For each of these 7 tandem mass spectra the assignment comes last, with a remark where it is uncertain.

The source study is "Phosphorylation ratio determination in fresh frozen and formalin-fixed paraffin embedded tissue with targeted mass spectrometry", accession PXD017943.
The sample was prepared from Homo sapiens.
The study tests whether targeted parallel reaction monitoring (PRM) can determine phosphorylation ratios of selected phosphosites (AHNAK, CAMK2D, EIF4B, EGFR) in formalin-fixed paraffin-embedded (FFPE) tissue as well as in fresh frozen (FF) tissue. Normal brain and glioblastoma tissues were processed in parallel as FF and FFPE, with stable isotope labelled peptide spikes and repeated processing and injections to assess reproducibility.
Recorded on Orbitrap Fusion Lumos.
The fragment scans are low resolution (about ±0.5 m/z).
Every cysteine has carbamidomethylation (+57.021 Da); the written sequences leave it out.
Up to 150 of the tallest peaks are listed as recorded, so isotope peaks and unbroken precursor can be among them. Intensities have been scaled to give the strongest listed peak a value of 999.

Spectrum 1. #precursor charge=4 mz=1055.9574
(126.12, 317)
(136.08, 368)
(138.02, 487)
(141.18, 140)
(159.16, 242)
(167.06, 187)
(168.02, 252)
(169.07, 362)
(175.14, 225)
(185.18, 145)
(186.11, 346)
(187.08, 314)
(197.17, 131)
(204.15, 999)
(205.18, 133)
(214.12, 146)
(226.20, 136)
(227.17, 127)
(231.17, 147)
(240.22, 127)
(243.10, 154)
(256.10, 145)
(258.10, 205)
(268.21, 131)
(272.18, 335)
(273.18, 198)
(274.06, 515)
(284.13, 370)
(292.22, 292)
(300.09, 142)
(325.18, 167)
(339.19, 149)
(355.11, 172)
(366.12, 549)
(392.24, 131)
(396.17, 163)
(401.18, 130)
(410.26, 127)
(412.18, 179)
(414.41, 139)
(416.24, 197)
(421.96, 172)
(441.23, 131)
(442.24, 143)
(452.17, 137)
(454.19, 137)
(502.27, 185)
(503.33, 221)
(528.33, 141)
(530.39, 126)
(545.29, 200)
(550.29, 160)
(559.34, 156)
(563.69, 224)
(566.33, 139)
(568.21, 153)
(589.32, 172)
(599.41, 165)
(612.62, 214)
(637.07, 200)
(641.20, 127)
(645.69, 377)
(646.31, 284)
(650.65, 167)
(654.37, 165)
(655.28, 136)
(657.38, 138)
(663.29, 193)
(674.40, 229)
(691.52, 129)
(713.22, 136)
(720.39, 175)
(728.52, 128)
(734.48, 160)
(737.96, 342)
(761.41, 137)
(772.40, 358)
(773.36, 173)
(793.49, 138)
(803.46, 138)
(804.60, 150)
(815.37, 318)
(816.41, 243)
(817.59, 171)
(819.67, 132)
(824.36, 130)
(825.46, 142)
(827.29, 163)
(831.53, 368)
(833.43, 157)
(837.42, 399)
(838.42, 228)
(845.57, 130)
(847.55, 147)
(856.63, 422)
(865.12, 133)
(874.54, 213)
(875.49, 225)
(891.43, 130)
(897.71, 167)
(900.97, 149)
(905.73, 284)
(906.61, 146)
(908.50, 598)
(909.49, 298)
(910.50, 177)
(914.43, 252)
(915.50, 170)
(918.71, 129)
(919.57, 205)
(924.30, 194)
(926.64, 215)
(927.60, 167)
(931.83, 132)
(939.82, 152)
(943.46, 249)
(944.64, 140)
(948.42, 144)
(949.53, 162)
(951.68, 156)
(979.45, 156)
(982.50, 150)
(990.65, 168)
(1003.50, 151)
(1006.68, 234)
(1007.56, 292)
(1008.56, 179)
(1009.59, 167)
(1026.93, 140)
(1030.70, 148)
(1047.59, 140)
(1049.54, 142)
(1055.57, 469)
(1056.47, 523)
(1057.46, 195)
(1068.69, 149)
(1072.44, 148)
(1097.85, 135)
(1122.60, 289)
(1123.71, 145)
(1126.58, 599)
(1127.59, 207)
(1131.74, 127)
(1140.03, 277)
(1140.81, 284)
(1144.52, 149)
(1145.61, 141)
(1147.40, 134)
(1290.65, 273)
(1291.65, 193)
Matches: unknown

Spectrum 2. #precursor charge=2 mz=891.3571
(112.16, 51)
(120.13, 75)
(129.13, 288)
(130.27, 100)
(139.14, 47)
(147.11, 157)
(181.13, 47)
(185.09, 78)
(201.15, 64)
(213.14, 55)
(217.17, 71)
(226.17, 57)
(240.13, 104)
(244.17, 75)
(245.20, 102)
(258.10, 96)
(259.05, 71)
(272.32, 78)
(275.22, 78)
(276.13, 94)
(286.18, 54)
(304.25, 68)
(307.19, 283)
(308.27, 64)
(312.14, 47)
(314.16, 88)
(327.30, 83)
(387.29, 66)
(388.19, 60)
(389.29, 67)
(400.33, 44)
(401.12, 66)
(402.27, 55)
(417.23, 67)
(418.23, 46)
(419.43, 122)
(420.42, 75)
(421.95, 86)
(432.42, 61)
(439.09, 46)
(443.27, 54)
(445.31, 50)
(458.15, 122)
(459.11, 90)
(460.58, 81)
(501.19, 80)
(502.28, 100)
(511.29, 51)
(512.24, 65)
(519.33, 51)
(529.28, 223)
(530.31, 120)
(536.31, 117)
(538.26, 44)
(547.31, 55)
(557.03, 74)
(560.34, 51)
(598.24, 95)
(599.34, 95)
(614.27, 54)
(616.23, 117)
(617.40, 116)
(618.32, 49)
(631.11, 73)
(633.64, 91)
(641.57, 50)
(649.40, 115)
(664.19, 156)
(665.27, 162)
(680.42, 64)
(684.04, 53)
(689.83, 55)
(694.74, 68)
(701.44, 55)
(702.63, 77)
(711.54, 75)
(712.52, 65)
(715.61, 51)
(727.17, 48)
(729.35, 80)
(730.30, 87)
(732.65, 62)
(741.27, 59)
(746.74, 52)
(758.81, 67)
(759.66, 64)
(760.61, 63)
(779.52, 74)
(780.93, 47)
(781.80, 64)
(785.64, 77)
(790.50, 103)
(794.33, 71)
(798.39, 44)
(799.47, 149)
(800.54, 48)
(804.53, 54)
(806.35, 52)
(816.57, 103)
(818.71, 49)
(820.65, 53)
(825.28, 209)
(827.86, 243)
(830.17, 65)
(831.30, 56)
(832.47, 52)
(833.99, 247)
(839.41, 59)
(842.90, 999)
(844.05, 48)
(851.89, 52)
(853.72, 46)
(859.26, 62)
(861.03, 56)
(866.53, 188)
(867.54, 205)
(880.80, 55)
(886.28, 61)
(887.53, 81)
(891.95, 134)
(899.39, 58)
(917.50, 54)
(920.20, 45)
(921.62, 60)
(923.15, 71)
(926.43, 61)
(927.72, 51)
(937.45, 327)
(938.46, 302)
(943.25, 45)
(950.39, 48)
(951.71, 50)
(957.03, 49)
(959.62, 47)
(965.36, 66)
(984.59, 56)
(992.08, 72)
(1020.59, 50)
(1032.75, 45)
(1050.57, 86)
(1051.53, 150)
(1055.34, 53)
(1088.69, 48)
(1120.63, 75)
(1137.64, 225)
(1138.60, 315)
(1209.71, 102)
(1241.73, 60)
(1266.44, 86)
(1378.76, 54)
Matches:
1. S[Phospho]SFDGASLASDKNDCK, probability 65%
2. SS[Phospho]FDGASLASDKNDCK, probability 30%
The doubt is over which residue is modified.
Protein match: GRAM domain-containing protein 2B (GRAMD2B, Q96HH9)
Residues: 71-86
Annotation under the best match: [(120.13, "imm F"), (129.13, "y1-H2O"), (147.11, "y1"), (304.25, "b3-H3PO4"), (307.19, "y2"), (536.31, "y4"), (547.31, "b6-H3PO4"), (633.64, "y12²⁺"), (664.19, "y5"), (779.52, "y6"), (866.53, "y7"), (937.45, "y8"), (1020.59, "b11-H3PO4"), (1050.57, "y9"), (1137.64, "y10")]

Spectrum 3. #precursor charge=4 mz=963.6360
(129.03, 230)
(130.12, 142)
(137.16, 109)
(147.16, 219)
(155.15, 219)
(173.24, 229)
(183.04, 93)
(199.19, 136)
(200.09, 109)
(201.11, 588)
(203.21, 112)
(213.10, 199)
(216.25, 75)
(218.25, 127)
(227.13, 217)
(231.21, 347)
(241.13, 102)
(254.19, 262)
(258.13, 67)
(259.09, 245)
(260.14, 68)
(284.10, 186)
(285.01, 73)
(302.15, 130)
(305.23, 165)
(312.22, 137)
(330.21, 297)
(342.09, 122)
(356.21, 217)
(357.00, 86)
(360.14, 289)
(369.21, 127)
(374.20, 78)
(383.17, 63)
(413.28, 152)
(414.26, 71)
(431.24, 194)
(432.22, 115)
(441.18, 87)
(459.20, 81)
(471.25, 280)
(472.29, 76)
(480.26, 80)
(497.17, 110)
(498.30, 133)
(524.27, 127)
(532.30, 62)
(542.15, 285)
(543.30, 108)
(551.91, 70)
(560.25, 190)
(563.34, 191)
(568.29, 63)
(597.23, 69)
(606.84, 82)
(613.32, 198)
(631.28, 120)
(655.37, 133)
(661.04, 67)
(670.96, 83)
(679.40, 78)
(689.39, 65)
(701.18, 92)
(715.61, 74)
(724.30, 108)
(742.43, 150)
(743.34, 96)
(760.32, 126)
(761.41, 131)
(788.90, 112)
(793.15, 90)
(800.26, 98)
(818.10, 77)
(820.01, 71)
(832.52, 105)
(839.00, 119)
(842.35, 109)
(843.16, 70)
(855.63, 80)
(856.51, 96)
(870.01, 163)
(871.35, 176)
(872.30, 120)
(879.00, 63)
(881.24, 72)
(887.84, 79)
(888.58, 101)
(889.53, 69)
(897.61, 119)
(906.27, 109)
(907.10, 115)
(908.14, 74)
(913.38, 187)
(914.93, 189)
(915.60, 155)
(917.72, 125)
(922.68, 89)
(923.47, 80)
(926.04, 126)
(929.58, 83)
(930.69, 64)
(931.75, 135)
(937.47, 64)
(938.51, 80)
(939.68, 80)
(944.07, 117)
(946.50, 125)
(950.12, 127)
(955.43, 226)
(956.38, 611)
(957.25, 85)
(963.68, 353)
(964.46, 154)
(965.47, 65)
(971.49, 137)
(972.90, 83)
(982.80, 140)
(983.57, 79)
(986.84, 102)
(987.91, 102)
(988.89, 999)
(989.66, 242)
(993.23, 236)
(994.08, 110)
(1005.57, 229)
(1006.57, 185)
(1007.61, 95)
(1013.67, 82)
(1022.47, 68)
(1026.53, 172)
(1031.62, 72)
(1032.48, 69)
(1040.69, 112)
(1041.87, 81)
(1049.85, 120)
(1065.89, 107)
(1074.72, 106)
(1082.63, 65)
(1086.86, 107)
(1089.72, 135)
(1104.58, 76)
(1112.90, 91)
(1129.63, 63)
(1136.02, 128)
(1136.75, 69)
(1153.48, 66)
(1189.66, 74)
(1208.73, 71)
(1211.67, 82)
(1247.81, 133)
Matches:
1. AETEEAEEPEEDGEEHVCVSASKHS[Phospho]PTEDEESAK, probability 85%
2. AETEEAEEPEEDGEEHVCVSAS[Phospho]KHSPTEDEESAK, probability 5%
3. AETEEAEEPEEDGEEHVCVS[Phospho]ASKHSPTEDEESAK, probability 5%
The doubt is over which residue is modified.
PTMs: phosphorylation on S25
Mass error: -0.3 ppm
Protein match: Microtubule-associated protein 1B (MAP1B, P46821)
Residues: 946-979
Annotation under the best match: [(147.16, "y1"), (201.11, "b2"), (218.25, "y2"), (302.15, "b3"), (305.23, "y3"), (431.24, "b4"), (532.30, "a5"), (560.25, "b5"), (563.34, "y5"), (613.32, "b6-H2O"), (631.28, "b6"), (760.32, "b7"), (871.35, "b8-H2O"), (872.30, "b8-H2O isotope"), (971.49, "y17²⁺"), (988.89, "y26³⁺"), (1005.57, "y9"), (1006.57, "y9 isotope"), (1089.72, "y19²⁺")]

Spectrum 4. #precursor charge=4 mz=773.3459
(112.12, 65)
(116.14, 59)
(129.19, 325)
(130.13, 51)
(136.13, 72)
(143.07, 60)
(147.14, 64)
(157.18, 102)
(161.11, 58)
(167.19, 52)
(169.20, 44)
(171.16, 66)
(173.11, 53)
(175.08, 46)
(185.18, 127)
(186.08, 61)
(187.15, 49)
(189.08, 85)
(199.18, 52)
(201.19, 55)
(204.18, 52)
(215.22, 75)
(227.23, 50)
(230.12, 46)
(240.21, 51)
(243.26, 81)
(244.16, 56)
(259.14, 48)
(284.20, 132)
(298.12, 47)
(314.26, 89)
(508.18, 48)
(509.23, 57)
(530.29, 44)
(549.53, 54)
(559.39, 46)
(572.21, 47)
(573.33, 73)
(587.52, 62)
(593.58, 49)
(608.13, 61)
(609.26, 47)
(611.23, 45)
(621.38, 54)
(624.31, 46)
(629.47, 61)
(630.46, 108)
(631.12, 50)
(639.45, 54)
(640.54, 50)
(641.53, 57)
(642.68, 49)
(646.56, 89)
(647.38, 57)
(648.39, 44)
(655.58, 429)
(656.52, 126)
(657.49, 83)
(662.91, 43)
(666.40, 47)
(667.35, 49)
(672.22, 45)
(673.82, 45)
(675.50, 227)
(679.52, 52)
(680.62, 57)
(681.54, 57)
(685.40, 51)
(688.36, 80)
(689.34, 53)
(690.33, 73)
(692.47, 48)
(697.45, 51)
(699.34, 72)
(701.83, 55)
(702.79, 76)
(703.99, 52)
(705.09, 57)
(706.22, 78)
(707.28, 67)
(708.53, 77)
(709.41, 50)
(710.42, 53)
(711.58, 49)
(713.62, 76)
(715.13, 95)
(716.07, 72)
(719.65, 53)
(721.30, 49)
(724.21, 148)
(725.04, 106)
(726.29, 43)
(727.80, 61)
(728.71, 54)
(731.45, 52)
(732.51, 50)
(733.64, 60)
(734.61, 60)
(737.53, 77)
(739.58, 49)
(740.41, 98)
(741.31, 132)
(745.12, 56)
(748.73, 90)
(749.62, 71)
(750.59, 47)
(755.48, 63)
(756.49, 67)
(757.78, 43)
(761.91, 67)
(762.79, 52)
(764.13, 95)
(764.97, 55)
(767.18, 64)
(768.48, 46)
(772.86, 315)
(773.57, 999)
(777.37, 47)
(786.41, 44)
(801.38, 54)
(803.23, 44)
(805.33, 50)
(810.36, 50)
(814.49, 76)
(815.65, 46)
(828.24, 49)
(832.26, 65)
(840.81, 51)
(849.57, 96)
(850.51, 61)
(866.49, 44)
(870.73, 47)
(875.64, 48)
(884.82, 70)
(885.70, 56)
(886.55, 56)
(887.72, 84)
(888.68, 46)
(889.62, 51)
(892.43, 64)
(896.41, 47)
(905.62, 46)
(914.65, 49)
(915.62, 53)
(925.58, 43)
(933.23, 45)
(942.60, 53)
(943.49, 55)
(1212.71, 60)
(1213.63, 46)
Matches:
1. STLESEKPGS[Phospho]PEAAETSPPSNIIDHCEK, probability 45%
2. STLESEKPGSPEAAETS[Phospho]PPSNIIDHCEK, probability 35%
3. STLES[Phospho]EKPGSPEAAETSPPSNIIDHCEK, probability 10%
4. STLESEKPGSPEAAET[Phospho]SPPSNIIDHCEK, probability 5%
The doubt is over which residue is modified.
Protein match: Remodeling and spacing factor 1 (RSF1, Q96T23)
Residues: 613-640
Annotation under the best match: [(129.19, "y1-H2O"), (147.14, "y1"), (161.11, "a2"), (189.08, "b2"), (284.20, "b3-H2O"), (573.33, "y4"), (655.58, "y11²⁺"), (688.36, "y5"), (724.21, "b14-H2O²⁺ or b14-NH3²⁺"), (801.38, "y6"), (849.57, "y15²⁺"), (1212.71, "y10"), (1213.63, "y10 isotope")]

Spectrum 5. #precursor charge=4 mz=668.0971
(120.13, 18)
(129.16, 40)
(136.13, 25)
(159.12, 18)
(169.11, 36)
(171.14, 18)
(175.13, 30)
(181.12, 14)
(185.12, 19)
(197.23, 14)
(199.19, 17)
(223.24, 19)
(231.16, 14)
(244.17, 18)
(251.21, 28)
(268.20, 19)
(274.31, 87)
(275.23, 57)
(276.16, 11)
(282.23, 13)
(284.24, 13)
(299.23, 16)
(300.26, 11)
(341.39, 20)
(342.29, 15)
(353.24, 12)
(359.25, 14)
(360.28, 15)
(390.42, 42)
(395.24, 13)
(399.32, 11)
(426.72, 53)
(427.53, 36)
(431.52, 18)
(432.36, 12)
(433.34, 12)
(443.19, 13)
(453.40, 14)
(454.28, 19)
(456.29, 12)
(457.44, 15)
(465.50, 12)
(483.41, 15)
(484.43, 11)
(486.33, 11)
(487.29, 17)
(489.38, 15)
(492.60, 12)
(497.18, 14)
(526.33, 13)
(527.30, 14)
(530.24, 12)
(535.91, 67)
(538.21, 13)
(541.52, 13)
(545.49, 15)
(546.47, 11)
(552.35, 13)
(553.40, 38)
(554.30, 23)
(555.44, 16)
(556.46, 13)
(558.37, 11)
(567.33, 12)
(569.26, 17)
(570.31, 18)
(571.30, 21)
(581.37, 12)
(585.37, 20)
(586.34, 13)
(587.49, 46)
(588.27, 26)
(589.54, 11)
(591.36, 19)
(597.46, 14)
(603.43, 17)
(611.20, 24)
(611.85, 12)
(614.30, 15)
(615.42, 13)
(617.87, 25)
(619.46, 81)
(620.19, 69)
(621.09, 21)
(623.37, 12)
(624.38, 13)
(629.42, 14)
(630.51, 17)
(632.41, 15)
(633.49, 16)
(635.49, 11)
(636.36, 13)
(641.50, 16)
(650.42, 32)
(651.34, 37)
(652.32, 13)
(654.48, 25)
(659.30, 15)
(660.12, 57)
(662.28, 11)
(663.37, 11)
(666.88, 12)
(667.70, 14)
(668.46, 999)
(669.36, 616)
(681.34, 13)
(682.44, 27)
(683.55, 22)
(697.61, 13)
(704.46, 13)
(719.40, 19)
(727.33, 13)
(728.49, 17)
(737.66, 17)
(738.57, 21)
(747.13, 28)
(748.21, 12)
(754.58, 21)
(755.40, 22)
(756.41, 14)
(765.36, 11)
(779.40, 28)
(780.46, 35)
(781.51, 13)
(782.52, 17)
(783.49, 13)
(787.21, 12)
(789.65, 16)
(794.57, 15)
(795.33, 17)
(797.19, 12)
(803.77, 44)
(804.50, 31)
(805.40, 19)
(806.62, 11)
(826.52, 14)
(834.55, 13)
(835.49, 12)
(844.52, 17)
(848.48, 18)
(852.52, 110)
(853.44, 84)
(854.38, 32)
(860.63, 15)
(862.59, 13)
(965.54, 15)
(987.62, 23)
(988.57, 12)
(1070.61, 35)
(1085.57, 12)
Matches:
1. STKPSLS[Phospho]PSKPQSSLVIPTSLFCK, probability 75%
2. S[Phospho]TKPSLSPSKPQSSLVIPTSLFCK, probability 5%
The doubt is over which residue is modified.
Protein match: Guanylate cyclase soluble subunit alpha-1 (GUCY1A1, Q02108)
Residues: 261-284
Annotation under the best match: [(120.13, "imm F"), (129.16, "y1-H2O"), (426.72, "y7²⁺"), (454.28, "y3"), (567.33, "y4"), (614.30, "b6"), (660.12, "b12²⁺"), (755.40, "y6"), (756.41, "y6 isotope"), (780.46, "b8-H3PO4"), (781.51, "b8-H3PO4 isotope"), (852.52, "y7")]

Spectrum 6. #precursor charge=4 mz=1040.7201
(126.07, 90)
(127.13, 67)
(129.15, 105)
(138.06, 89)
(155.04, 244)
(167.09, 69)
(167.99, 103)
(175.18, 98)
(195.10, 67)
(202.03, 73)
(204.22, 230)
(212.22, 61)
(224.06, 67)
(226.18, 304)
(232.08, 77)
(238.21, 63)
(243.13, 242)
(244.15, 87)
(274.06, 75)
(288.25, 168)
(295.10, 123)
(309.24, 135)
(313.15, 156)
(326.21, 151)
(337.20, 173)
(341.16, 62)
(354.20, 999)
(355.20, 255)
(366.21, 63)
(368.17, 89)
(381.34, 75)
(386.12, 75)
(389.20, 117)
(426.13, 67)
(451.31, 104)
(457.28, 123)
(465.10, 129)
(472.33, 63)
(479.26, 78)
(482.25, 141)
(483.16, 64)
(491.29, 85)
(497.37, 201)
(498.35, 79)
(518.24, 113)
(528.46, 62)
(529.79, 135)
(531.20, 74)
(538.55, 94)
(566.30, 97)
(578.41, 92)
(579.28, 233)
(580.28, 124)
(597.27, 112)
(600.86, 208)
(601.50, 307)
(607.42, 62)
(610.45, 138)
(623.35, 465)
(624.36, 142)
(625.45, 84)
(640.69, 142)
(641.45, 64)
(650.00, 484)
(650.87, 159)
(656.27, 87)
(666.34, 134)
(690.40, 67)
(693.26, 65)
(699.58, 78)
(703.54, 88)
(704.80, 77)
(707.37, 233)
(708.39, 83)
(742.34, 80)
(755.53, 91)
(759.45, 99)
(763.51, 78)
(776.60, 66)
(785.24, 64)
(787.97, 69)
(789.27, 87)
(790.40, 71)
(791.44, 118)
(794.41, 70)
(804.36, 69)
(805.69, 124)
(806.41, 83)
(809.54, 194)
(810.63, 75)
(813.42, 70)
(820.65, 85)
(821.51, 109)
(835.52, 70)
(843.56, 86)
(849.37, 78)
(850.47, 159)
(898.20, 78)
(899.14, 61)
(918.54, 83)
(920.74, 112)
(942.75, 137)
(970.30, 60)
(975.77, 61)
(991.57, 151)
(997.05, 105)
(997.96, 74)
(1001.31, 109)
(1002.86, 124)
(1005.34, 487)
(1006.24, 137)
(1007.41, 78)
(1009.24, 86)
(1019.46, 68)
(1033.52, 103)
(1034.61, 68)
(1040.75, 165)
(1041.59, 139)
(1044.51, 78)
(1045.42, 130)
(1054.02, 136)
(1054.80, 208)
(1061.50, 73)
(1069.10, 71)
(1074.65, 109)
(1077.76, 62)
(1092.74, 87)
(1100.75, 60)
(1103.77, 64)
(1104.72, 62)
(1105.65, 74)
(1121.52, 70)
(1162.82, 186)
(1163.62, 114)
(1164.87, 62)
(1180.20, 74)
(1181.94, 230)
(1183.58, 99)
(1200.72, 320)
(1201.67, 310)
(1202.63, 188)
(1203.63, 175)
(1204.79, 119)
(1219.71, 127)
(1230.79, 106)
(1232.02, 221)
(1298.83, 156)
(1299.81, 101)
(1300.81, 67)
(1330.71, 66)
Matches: unassigned

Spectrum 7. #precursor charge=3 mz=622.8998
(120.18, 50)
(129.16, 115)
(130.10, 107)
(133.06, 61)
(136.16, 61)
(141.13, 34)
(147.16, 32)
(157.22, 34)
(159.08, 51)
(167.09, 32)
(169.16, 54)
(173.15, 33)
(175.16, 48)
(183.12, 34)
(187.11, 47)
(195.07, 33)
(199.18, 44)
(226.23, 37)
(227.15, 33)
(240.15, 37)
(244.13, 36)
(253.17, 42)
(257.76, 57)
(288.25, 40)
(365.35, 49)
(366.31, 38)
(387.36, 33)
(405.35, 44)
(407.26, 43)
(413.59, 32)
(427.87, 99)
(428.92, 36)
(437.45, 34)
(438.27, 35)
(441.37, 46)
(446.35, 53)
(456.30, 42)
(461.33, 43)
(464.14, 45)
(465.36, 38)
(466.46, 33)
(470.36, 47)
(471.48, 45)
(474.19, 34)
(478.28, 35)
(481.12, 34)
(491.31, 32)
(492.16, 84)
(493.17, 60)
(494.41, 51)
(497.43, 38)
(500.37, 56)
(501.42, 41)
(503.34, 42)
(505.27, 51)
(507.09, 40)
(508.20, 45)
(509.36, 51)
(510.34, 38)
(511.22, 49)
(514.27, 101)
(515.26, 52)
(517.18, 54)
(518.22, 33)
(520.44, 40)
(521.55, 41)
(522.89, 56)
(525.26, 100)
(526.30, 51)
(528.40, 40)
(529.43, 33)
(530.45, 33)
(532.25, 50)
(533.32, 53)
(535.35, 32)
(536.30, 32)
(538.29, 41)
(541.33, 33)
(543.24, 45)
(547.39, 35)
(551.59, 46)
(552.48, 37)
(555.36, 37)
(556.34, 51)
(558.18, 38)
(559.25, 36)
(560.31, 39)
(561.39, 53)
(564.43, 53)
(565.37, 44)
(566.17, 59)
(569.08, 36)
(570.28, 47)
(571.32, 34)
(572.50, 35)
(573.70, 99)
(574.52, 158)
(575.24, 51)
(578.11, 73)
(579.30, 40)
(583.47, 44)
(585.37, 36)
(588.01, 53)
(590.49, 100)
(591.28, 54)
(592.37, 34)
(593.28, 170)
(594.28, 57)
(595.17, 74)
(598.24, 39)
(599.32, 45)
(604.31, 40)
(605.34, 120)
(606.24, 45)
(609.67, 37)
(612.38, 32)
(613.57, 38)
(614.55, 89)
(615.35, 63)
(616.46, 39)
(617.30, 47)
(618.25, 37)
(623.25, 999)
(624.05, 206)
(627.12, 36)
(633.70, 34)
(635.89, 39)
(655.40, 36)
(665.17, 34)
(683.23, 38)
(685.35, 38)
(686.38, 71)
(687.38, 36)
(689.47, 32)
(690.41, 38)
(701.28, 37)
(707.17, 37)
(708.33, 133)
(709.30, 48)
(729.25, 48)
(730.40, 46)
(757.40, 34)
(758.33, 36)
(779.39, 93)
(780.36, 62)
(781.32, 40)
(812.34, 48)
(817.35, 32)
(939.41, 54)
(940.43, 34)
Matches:
1. S[Phospho]PSSDSWTCADTSTER, probability 80%
2. SPSS[Phospho]DSWTCADTSTER, probability 5%
3. SPS[Phospho]SDSWTCADTSTER, probability 5%
The doubt is over which residue is modified.
Protein match: ADP-ribosylation factor GTPase-activating protein 1 (ARFGAP1, Q8N6T3)
Residues: 343-358
Annotation under the best match: [(159.08, "imm W"), (167.09, "b2-H3PO4"), (175.16, "y1"), (405.35, "y3"), (470.36, "y8²⁺"), (492.16, "y4"), (543.24, "b6-H3PO4"), (590.49, "precursor-H3PO4³⁺"), (593.28, "y5"), (594.28, "y5 isotope"), (708.33, "y6"), (709.30, "y6 isotope"), (729.25, "b7-H3PO4"), (758.33, "y13²⁺"), (779.39, "y7"), (939.41, "y8"), (940.43, "y8 isotope")]